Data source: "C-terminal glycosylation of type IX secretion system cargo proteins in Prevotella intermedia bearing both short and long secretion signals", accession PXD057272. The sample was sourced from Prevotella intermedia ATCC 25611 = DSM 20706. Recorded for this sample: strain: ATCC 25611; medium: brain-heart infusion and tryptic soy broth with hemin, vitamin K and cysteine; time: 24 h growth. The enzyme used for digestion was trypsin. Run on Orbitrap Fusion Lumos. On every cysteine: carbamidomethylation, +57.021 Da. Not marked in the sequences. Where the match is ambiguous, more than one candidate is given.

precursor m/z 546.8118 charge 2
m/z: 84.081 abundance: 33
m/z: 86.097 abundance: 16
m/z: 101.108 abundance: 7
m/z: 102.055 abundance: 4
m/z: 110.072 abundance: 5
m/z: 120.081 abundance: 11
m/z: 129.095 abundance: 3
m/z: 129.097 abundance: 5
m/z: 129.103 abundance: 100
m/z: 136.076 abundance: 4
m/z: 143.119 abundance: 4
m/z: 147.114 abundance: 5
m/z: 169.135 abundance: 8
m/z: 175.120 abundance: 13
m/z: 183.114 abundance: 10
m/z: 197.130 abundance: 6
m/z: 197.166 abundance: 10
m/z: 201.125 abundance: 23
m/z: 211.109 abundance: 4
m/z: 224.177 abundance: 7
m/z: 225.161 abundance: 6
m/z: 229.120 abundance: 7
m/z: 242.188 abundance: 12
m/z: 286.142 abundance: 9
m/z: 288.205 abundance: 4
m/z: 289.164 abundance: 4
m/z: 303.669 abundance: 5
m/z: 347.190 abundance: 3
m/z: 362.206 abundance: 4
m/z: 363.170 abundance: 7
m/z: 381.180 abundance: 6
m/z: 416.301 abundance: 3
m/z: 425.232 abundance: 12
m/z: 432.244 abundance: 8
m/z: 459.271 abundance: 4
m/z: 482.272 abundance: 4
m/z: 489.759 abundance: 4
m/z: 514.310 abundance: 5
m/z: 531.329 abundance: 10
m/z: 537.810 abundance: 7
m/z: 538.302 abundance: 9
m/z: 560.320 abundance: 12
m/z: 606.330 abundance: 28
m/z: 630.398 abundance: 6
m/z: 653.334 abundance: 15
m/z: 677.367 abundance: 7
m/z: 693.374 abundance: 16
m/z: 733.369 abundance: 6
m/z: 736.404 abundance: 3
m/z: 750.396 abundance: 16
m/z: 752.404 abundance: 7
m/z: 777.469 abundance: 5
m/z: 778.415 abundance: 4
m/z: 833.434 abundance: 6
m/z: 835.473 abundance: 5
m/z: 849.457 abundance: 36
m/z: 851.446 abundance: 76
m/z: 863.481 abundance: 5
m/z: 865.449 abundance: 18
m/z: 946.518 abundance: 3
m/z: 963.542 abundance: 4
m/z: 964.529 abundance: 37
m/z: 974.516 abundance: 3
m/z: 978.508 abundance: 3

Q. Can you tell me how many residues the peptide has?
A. 9 residues.

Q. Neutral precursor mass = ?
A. Subtract 1.00728 from the m/z and multiply the result by 2: 1091.609 Da.

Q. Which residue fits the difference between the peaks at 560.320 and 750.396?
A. Gap: 190.076 | Match: tryptophan (W) with oxidation to kynurenine | Residue mass: 190.074

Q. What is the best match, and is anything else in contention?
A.
* KLTW[Trp->Kynurenin]TNGLR	90%

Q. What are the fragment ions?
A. 84.081: imm K-NH3, 86.097: imm L/I, 101.108: a1, 175.120: y1, 224.177: b2-H2O, 225.161: b2-NH3, 242.188: b2, 288.205: y2, 459.271: y4, 537.810: p-H2O^2+, 538.302: p-NH3^2+, 560.320: y5, 733.369: y6-NH3, 750.396: y6, 833.434: y7-H2O, 851.446: y7, 946.518: y8-H2O, 964.529: y8

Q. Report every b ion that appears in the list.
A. b2.

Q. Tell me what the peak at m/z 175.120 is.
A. That's y1 at m/z 175.120, in other words the last residue (R), charge 1+.

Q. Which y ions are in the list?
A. y1, y2, y4, y5, y6, y7 and y8.